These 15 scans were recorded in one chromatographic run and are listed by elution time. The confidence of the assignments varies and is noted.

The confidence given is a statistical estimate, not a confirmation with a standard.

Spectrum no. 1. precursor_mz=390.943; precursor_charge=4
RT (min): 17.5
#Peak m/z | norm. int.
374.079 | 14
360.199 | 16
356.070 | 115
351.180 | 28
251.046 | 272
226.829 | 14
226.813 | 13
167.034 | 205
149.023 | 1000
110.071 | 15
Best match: [TMTpro]-SHGDYAEHGQR [toss-up, 60%]; else none of these [toss-up, 40%]
Interpreted peaks:
  351.180 b4^2+
  360.199 y3
  110.071 imm H

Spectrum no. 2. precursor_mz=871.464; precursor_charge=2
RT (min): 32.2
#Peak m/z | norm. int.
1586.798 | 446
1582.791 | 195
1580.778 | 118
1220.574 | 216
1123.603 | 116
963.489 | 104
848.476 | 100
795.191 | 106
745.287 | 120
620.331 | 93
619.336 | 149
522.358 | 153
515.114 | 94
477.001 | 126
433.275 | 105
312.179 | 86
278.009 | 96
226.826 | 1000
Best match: [TMTpro]-QADTNQ[Deamidated]EQAK[TMTpro] [long shot, 30%]; else [TMTpro]-QADTN[Deamidated]QEQAK[TMTpro] [long shot, 25%]; else [TMTpro]-QADTNQEQ[Deamidated]AK[TMTpro] [long shot, 15%]; else none of these [long shot, 30%]
Interpreted peaks (best match):
  1220.574 b8
  522.358 y2
  619.336 b3
  1123.603 y7
  433.275 b1
  963.489 b6

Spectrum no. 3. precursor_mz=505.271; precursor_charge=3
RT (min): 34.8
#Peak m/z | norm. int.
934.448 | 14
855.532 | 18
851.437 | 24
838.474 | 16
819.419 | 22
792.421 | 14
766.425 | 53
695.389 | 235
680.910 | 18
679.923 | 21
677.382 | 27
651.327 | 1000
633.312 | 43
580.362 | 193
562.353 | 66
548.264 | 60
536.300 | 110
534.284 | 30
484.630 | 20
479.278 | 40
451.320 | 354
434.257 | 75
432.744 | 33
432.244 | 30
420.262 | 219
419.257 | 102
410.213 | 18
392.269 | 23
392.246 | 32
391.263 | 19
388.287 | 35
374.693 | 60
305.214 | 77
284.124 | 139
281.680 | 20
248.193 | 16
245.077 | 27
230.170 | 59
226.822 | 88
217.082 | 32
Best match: [TMTpro]-SSGDPADQ[Deamidated]K[TMTpro] [near certain, 99%]
Monoisotopic mass: 1512.7917 Da
Interpreted peaks:
  651.327 b4
  451.320 y1
  695.389 y3
  580.362 y2
  284.124 int. DPA
  536.300 b3
  305.214 cleaved tag
  562.353 y2-H2O
  766.425 y4
  633.312 b4-H2O
  479.278 b2
  432.744 y5^2+ iso1
  217.082 int. DQ[Deamidated]-CO
  392.246 b1
  432.244 y5^2+
  677.382 y3-H2O
  245.077 int. DQ[Deamidated]
  819.419 b6
  934.448 b7

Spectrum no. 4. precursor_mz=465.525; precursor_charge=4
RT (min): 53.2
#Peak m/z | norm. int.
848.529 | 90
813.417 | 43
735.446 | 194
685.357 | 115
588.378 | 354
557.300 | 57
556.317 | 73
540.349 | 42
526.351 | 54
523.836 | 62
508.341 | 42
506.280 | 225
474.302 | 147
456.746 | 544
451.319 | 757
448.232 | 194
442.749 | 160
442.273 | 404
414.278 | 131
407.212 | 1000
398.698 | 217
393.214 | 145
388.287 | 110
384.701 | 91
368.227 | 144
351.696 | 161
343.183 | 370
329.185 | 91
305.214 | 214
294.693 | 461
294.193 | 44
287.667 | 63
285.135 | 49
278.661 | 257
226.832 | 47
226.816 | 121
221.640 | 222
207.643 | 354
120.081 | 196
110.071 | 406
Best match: [TMTpro]-HNQ[Deamidated]QVVLFHK[TMTpro] [very likely, 85%]; else [TMTpro]-HN[Deamidated]QQVVLFHK[TMTpro] [long shot, 10%]
Monoisotopic mass: 1858.0710 Da
Interpreted peaks (best match):
  407.212 b4^2+
  451.319 y1
  456.746 b5^2+
  294.693 y2^2+
  110.071 imm H
  442.273 b1
  343.183 b3^2+
  588.378 y2
  278.661 b2^2+
  506.280 b6^2+
  221.640 b1^2+
  398.698 b4-NH3^2+
  305.214 cleaved tag
  120.081 imm F
  735.446 y3
  448.232 b5-NH3^2+
  474.302 y5^2+
  368.227 y3^2+
  414.278 a1
  685.357 b3
  848.529 y4
  556.317 b2
  523.836 y6^2+
  285.135 int. FH
  813.417 b4

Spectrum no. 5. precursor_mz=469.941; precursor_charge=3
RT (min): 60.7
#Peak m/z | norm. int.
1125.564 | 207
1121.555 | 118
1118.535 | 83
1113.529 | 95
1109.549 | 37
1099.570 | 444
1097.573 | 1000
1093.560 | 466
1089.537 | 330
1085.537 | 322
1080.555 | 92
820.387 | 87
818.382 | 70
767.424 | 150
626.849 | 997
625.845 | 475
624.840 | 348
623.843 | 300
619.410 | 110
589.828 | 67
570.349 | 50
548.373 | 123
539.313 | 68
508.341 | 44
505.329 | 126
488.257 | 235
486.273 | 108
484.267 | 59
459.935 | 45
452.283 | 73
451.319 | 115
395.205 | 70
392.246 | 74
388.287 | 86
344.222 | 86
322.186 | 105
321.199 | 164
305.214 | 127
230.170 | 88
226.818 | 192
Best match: [TMTpro]-FSVEAPK[TMTpro] plus a sodium ion in place of a proton (+21.982 Da), site not determined [toss-up, 40%]; else none of these [toss-up, 60%]
Interpreted peaks:
  305.214 cleaved tag
  548.373 y2
  451.319 y1
  619.410 y3
  452.283 b1
  539.313 b2

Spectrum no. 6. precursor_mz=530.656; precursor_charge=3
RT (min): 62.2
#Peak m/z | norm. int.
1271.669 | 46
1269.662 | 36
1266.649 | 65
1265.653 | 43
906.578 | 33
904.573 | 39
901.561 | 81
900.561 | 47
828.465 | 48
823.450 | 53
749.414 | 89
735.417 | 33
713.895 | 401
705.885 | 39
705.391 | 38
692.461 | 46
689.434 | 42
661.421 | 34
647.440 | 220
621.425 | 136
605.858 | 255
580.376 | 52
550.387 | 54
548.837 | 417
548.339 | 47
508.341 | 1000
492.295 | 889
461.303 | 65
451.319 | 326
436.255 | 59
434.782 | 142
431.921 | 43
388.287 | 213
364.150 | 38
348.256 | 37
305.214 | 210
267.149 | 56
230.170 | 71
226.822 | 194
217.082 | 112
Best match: TDFFK[TMTpro]PVK[TMTpro] [likely, 70%]; else none of these [long shot, 30%]
Interpreted peaks:
  451.319 y1
  647.440 y3
  305.214 cleaved tag
  217.082 b2
  550.387 y2
  364.150 b3

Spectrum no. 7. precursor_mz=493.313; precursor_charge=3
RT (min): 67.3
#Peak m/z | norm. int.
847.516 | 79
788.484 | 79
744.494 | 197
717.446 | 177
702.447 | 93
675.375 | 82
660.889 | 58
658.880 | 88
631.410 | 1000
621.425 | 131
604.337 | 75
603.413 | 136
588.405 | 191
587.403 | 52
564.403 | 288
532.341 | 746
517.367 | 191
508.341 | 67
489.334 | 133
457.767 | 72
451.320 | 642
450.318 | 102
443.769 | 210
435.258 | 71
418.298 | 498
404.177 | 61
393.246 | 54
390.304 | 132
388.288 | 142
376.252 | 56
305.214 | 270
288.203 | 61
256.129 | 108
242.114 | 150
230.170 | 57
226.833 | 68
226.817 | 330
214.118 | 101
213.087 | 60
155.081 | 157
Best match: [TMTpro]-INVAT[Dehydrated]ELK[TMTpro] [very likely, 85%]; else [TMTpro]-INVATE[Dehydrated]LK[TMTpro] [long shot, 5%]
Monoisotopic mass: 1476.9161 Da
Interpreted peaks (best match):
  631.410 b3
  532.341 b2
  451.320 y1
  418.298 b1
  564.403 y2
  305.214 cleaved tag
  155.081 int. AT[Dehydrated]
  603.413 a3
  390.304 a1
  214.118 int. NV
  702.447 b4
  847.516 y5
  213.087 int. T[Dehydrated]E

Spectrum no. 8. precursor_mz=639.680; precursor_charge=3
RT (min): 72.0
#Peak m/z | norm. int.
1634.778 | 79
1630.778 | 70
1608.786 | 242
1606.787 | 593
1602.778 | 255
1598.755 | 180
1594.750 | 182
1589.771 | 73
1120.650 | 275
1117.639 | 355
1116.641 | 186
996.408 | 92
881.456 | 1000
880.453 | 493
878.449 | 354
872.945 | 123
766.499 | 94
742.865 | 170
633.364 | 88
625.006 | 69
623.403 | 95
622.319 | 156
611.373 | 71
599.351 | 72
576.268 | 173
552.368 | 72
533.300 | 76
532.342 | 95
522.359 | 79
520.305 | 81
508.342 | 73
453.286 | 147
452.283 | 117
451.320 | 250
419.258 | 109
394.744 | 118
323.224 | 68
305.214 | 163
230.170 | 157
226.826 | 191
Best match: [TMTpro]-NLMTSYDTLTK[TMTpro] + a sodium ion in place of a proton (+21.982 Da) (site open) [toss-up, 40%]; else none of these [toss-up, 60%]
Interpreted peaks:
  451.320 y1
  305.214 cleaved tag
  419.258 b1
  532.342 b2
  766.499 y4
  552.368 y2

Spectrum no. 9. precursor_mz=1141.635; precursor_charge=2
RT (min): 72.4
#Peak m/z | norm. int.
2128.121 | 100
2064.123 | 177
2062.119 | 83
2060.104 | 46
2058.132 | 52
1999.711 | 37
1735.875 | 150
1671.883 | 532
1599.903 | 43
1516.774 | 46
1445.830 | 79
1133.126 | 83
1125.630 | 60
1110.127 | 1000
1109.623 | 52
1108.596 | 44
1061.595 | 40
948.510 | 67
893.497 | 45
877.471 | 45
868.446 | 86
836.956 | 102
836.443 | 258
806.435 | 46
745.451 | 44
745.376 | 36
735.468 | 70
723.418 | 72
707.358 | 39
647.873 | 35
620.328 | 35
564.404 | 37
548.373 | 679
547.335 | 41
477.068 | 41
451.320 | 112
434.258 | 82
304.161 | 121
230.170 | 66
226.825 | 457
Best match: [TMTpro]-GSGNSVAALLGNSN[Deamidated]GNLK[TMTpro] [likely, 75%]; else [TMTpro]-GSGNSVAALLGN[Deamidated]SNGNLK[TMTpro] [long shot, 10%]
Interpreted peaks (best match):
  451.320 y1
  1133.126 precursor-NH3^2+
  735.468 y4
  948.510 b8
  806.435 b6
  877.471 b7
  1108.596 y8
  1061.595 b9
  707.358 b5
  564.404 y2
  620.328 b4

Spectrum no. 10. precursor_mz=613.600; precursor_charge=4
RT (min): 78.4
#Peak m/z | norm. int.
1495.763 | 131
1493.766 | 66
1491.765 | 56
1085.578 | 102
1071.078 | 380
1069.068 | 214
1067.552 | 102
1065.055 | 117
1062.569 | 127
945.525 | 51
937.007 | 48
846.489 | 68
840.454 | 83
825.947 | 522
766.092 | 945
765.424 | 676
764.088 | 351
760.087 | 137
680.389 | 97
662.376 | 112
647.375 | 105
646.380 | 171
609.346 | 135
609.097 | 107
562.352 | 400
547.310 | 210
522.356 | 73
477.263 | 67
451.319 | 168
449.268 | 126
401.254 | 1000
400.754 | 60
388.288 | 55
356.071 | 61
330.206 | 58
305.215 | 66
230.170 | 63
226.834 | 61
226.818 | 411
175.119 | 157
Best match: [TMTpro]-GSLPIALDEVITDGHK[TMTpro]R with a sodium ion in place of a proton (+21.982 Da); the site is not settled [toss-up, 40%]; else none of these [toss-up, 60%]
Interpreted peaks:
  401.254 y4^2+
  562.352 b3
  175.119 y1
  609.346 precursor-NH3^4+
  449.268 b2
  609.097 precursor-H2O^4+
  840.454 y12^2+
  305.215 cleaved tag
  945.525 y14^2+
  937.007 y14-NH3^2+

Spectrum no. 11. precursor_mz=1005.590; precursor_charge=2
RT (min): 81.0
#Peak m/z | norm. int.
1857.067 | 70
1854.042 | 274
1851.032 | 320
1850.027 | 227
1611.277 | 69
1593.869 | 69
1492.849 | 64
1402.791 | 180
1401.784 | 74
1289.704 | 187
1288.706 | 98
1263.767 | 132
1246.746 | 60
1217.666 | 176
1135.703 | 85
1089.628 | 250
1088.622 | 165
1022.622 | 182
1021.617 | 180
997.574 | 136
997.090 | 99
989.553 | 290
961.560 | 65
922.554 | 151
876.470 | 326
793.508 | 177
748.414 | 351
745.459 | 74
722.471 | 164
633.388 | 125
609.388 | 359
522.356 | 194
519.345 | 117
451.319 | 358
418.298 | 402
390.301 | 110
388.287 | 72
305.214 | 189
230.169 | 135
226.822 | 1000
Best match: [TMTpro]-LTNDQIVEALSAK[TMTpro] [near certain, 99%]
Monoisotopic mass: 2009.1654 Da
Interpreted peaks:
  418.298 b1
  609.388 y3
  451.319 y1
  748.414 b4
  876.470 b5
  989.553 b6
  522.356 y2
  305.214 cleaved tag
  1022.622 y7 iso1
  1021.617 y7
  793.508 y5
  1217.666 b8
  1088.622 b7
  722.471 y4
  922.554 y6
  633.388 b3
  519.345 b2
  390.301 a1
  1288.706 b9
  1401.784 b10
  961.560 a6

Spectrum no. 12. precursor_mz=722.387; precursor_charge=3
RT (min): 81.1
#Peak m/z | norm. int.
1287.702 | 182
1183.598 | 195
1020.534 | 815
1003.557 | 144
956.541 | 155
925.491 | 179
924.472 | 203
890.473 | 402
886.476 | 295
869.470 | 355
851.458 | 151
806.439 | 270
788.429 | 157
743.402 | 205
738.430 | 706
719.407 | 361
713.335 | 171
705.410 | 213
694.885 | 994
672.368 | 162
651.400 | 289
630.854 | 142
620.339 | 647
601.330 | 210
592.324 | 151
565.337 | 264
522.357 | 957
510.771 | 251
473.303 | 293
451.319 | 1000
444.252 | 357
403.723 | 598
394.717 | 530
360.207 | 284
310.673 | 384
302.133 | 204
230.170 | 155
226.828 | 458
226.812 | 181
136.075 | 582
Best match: [TMTpro]-PAM[Oxidation]VSVDYLMSEAK[TMTpro] [near certain, 99%]
Monoisotopic mass: 2164.1405 Da
Interpreted peaks:
  451.319 y1
  522.357 y2
  1020.534 b7
  738.430 y4
  620.339 b3
  136.075 imm Y
  719.407 b4
  869.470 y5
  473.303 b2
  651.400 y3
  806.439 b5
  302.133 int. SVD
  1183.598 b8
  788.429 b5-H2O
  956.541 b7-CH4SO
  851.458 y5-H2O

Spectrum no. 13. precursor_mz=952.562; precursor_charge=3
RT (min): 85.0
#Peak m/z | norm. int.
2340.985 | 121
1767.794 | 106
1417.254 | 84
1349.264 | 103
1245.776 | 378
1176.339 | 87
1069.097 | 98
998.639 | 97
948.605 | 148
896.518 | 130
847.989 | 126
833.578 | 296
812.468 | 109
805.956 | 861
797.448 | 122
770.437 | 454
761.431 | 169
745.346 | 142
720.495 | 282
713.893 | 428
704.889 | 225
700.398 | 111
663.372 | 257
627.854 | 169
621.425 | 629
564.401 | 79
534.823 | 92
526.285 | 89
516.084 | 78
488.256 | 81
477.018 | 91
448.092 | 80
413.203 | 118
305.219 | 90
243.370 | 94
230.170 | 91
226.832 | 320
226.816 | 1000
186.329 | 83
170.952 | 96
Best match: [TMTpro]-W[Oxidation]K[TMTpro]EGEATLAPSLDLVGK[TMTpro]I [likely, 75%]; else none of these [long shot, 25%]
Interpreted peaks:
  805.956 b9^2+
  621.425 y3
  770.437 b8^2+
  713.893 b7^2+
  1245.776 y9
  833.578 y5
  720.495 y4
  663.372 b6^2+
  704.889 b7-H2O^2+
  761.431 b8-H2O^2+
  627.854 b5^2+
  948.605 y6
  797.448 b9-NH3^2+
  413.203 int. PSLD
  534.823 b3^2+
  526.285 int. PSLDL
  564.401 y2

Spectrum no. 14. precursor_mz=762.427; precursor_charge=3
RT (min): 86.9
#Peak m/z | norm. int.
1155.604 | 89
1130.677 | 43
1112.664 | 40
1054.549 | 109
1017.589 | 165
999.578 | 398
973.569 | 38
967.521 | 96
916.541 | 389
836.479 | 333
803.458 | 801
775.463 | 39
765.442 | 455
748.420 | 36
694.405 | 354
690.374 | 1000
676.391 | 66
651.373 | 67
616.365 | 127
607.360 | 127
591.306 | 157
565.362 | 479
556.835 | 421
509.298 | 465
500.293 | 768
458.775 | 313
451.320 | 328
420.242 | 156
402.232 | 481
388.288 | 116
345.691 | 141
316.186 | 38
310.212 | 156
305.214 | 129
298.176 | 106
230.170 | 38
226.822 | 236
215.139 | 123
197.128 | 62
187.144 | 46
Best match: [TMTpro]-N[Deamidated]GGGVILTITSMAAENK[TMTpro] [near certain, 99%]
Monoisotopic mass: 2284.2594 Da
Interpreted peaks:
  690.374 b5
  803.458 b6
  565.362 y2
  765.442 y4
  999.578 b8-H2O
  916.541 b7
  694.405 y3
  836.479 y5
  451.320 y1
  1017.589 b8
  591.306 b4
  420.242 b1
  305.214 cleaved tag
  215.139 int. LT
  1054.549 y7
  298.176 int. TIT-H2O
  967.521 y6
  1155.604 y8
  676.391 y3-H2O
  197.128 int. LT-H2O
  187.144 int. LT-CO
  1130.677 b9
  1112.664 b9-H2O
  775.463 a6
  316.186 int. TIT
  748.420 y4-NH3

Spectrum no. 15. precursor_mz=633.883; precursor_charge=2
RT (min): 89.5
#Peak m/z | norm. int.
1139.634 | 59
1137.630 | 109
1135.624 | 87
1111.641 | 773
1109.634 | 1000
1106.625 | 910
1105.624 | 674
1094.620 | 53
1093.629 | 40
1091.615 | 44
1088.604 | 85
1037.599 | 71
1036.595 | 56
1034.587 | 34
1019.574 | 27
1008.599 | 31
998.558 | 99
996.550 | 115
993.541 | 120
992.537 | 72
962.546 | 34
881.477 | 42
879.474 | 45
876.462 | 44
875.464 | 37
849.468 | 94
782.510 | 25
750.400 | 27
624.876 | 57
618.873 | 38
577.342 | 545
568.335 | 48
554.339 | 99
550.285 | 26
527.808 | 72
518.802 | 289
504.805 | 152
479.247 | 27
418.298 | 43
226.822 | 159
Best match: [TMTpro]-IVSLAPEVL and a sodium ion in place of a proton (+21.982 Da), position not fixed by the fragments [toss-up, 40%]; else none of these [toss-up, 60%]
Interpreted peaks:
  849.468 y8
  1037.599 b7 iso1
  624.876 precursor-H2O^2+
  1036.595 b7
  418.298 b1
  1008.599 a7
  479.247 y4
  750.400 y7
  550.285 y5

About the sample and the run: Digestion enzyme: trypsin. Analysis was carried out on Orbitrap Fusion Lumos.